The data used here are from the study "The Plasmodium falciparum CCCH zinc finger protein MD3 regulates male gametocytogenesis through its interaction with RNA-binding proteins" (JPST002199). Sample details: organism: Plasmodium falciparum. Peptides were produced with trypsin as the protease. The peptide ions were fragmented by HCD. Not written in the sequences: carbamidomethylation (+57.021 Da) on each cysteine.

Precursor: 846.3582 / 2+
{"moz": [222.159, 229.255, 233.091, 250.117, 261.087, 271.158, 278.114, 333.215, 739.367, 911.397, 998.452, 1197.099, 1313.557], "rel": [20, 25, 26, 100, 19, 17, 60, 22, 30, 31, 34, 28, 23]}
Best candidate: NYTSNNSGDYNESVK
Match probability: 0.90
Other possibilities: none close
PTMs: none
Precursor mass error: -3.1 ppm
Share of listed intensity explained: 73%
Cleavages seen: 6 of 14
Order taken from the database: N1-Y2, S4-N6, G8-D9, Y10-E12, S13-K15
Assigned peaks: 250.12: a2, 261.09: b2-17, 278.11: b2, 333.22: y3, 739.37: y6, 911.40: y8, 998.45: y9, 1313.56: y12